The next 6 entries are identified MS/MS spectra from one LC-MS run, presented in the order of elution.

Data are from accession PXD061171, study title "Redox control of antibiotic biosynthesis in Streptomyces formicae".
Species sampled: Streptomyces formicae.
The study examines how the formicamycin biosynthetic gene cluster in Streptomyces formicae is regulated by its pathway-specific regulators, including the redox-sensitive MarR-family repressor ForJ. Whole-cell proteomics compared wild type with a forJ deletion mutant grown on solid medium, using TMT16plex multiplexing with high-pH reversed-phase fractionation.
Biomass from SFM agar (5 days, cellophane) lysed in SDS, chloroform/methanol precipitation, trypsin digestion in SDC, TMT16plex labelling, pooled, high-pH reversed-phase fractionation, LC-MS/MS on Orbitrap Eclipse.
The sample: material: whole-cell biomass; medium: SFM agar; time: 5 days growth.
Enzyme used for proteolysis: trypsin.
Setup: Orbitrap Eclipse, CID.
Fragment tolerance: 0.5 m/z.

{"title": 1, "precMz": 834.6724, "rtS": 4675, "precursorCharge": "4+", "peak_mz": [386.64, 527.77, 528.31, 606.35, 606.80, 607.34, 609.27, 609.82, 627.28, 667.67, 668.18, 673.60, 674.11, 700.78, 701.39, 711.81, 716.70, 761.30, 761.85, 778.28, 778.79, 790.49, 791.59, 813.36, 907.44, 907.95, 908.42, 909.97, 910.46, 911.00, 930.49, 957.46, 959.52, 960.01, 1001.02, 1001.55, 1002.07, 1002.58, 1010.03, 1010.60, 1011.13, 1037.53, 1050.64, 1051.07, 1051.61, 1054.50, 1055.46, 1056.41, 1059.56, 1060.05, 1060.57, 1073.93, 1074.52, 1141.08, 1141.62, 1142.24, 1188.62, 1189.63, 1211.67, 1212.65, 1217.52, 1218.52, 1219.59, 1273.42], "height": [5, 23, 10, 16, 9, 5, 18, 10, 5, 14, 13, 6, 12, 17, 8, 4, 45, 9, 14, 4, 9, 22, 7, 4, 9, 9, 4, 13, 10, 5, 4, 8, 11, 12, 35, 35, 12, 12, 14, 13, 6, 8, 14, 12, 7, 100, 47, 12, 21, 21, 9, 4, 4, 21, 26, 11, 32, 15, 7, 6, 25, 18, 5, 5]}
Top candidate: [TMTpro]-VEVSAPDADPHVPSLVTVYPTNDWHER via the M+1 peak (firm)
Matched peaks:
  527.77 y8 2+
  609.27 y4-H2O or y9 2+
  627.28 y4
  701.39 b4-H2O
  711.81 b11 2+
  716.70 y18 3+
  778.79 y20 3+
  790.49 b5
  791.59 b5 isotope
  907.44 y15 2+
  909.97 b15 2+
  957.46 y7
  960.01 b16 2+
  1001.02 b17-H2O 2+
  1010.03 b17 2+
  1037.53 y8-NH3
  1050.64 b18-H2O 2+
  1054.50 y8
  1055.46 y8 isotope
  1060.05 b18 2+
  1141.08 b19 2+
  1188.62 b9
  1217.52 y9
  1218.52 y9 isotope
  1273.42 y22 2+

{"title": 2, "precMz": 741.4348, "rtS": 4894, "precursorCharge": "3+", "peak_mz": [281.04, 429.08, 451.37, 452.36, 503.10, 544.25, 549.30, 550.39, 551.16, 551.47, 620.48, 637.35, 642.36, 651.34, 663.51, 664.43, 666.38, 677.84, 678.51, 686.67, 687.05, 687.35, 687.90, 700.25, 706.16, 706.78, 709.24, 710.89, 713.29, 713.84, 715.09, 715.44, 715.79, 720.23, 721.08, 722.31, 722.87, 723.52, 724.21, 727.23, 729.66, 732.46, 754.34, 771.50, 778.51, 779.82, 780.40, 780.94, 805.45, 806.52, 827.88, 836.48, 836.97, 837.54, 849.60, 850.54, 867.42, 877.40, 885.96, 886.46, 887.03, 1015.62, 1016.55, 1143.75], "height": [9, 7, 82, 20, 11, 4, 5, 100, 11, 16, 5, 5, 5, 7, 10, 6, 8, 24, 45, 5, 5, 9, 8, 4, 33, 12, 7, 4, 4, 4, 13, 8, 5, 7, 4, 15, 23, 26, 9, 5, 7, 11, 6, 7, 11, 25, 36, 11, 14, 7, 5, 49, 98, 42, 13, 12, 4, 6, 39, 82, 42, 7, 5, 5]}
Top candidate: [TMTpro]-MALNAPIQGTAADIVK[TMTpro] via the M+1 peak (firm)
Matched peaks:
  451.37 y1
  452.36 y1 isotope
  550.39 y2
  620.48 b3
  642.36 b10-H2O 2+
  663.51 y3
  677.84 b11-H2O 2+
  687.35 b11 2+
  709.24 y11 2+
  722.87 b12 2+
  778.51 y4
  780.40 b13 2+
  805.45 b5
  806.52 b5 isotope
  836.48 b14 2+
  849.60 y5
  886.46 b15 2+
  1015.62 b7
  1016.55 b7 isotope
  1143.75 b8

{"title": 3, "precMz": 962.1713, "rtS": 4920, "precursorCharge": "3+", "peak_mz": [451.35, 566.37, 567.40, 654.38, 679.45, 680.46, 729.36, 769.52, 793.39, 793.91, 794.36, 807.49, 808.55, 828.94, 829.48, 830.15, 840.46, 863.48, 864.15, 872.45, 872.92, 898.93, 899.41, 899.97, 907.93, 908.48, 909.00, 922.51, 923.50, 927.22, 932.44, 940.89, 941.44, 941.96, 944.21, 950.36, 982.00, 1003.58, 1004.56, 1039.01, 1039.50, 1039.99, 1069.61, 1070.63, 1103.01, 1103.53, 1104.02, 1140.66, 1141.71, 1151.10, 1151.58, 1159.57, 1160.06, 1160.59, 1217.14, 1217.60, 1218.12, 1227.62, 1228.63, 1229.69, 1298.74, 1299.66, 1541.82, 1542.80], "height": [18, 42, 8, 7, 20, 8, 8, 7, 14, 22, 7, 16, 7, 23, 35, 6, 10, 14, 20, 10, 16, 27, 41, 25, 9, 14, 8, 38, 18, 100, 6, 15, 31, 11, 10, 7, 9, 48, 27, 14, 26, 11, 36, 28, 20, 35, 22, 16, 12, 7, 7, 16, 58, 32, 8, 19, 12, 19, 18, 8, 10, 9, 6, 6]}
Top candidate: [TMTpro]-VLHDAYPELN[Deamidated]EASAFDQIDK[TMTpro] (good) or [TMTpro]-VLHDAYPELNEASAFDQIDK[TMTpro] via the M+1 peak (speculative)
Deamidation and a 13C precursor both add about 1 Da.
Matched peaks, taking the likeliest candidate:
  451.35 y1
  566.37 y2
  567.40 y2 isotope
  654.38 b3
  679.45 y3
  680.46 y3 isotope
  729.36 b10 2+
  769.52 b4
  793.91 b11 2+
  807.49 y4
  808.55 y4 isotope
  829.48 b12 2+
  840.46 b5
  864.15 b13-H2O 2+
  872.92 b13 2+
  899.41 b14-H2O 2+
  908.48 b14 2+
  922.51 y5
  923.50 y5 isotope
  932.44 y14-H2O 2+
  941.44 y14 2+
  982.00 b15 2+
  1003.58 b6
  1004.56 b6 isotope
  1039.50 b16 2+
  1069.61 y6
  1070.63 y6 isotope
  1103.53 b17 2+
  1140.66 y7
  1141.71 y7 isotope
  1151.10 b18-H2O 2+
  1160.06 b18 2+
  1217.60 b19 2+
  1227.62 y8
  1228.63 y8 isotope
  1298.74 y9
  1299.66 y9 isotope
  1542.80 y11

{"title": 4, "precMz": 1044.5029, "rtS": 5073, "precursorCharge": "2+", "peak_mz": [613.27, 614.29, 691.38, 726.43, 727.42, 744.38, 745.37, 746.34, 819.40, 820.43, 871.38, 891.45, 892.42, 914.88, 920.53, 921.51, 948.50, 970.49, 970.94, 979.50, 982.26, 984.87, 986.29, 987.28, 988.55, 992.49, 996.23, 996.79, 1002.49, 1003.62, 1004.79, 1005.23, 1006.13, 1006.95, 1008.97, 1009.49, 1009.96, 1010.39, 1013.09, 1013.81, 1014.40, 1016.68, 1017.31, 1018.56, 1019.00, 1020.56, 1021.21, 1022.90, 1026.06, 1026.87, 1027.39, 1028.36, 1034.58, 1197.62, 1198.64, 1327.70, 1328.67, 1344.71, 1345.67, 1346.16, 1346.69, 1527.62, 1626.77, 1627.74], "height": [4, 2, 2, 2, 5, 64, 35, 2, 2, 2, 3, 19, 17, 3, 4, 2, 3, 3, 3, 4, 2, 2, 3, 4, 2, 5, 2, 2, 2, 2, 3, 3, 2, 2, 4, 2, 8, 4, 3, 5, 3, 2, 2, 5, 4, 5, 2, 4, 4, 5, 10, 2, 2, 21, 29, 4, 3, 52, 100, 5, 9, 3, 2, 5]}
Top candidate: [TMTpro]-WAEQTNYFPGQNSEL (firm)
Matched peaks:
  691.38 b3
  726.43 y7-H2O
  727.42 y7-NH3
  744.38 y7
  745.37 y7 isotope
  819.40 b4
  891.45 y8
  920.53 b5
  921.51 b5 isotope
  1016.68 b6-H2O
  1034.58 b6
  1197.62 b7
  1327.70 b8-NH3
  1328.67 b8-NH3 isotope
  1344.71 b8
  1626.77 b11

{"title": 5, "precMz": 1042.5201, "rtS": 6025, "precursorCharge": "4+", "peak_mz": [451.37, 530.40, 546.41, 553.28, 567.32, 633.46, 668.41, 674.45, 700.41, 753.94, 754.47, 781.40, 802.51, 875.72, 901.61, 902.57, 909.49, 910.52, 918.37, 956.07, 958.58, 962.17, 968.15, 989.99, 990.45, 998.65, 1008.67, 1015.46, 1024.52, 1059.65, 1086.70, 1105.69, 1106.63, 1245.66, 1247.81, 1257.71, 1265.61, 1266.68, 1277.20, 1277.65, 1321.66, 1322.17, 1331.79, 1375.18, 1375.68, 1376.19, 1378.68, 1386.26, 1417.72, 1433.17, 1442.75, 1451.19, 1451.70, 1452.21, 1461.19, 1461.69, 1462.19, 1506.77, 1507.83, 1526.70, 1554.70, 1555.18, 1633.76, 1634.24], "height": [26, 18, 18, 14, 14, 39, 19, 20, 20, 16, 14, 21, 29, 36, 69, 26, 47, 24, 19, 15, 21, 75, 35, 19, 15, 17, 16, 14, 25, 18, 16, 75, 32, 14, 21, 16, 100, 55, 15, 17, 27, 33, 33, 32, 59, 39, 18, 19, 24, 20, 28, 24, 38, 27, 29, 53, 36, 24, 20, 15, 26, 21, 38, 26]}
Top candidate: [TMTpro]-GALQQVGTGEGDPFESYFSGNTIQIC[Carbamidomethyl]PVGALTSAAYR via the M+1 peak (good)
Matched peaks:
  546.41 b3
  567.32 y5
  633.46 y12 2+
  668.41 y6
  674.45 b4
  753.94 y14 2+
  781.40 y7
  802.51 b5
  901.61 b6
  902.57 b6 isotope
  909.49 y9
  910.52 y9 isotope
  958.58 b7
  989.99 y19 2+
  1008.67 y10
  1059.65 b8
  1105.69 y11
  1106.63 y11 isotope
  1245.66 b10
  1265.61 y12
  1266.68 y12 isotope
  1321.66 b23-H2O 2+
  1375.18 y25 2+
  1378.68 y13
  1417.72 b12
  1433.17 y26 2+
  1451.70 b25 2+
  1452.21 y27-H2O 2+
  1461.69 y27 2+
  1506.77 y14
  1507.83 y14 isotope
  1554.70 y29 2+
  1633.76 y31 2+

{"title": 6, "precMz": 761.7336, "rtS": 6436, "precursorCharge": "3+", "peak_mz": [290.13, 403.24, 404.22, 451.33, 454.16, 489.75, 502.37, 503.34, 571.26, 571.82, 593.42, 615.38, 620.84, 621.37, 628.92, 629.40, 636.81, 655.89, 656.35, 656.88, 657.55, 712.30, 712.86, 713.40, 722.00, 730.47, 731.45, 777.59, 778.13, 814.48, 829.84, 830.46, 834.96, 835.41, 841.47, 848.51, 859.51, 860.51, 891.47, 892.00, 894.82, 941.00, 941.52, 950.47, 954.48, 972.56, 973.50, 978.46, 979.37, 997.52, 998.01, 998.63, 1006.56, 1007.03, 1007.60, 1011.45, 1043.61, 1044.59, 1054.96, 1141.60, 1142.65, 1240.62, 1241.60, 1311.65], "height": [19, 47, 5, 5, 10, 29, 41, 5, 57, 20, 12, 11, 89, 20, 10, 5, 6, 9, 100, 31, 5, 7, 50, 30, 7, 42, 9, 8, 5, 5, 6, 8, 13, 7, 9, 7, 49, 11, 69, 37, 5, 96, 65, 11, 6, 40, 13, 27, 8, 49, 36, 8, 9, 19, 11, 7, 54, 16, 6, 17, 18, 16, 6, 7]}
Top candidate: [TMTpro]-ALEC[Carbamidomethyl]EAYVAIEDIVIDR (firm)
Matched peaks:
  290.13 y2
  403.24 y3
  404.22 y3 isotope
  489.75 b6 2+
  502.37 y4
  503.34 y4 isotope
  571.82 y10 2+
  615.38 y5
  620.84 b8 2+
  656.35 b9 2+
  712.86 b10 2+
  730.47 y6
  731.45 y6 isotope
  777.59 b11 2+
  834.96 b12 2+
  841.47 y7-H2O
  859.51 y7
  860.51 y7 isotope
  891.47 b13 2+
  941.00 b14 2+
  950.47 a6
  972.56 y8
  973.50 y8 isotope
  978.46 b6
  979.37 b6 isotope
  997.52 b15 2+
  1043.61 y9
  1044.59 y9 isotope
  1141.60 b7
  1142.65 y10
  1240.62 b8
  1241.60 b8 isotope
  1311.65 b9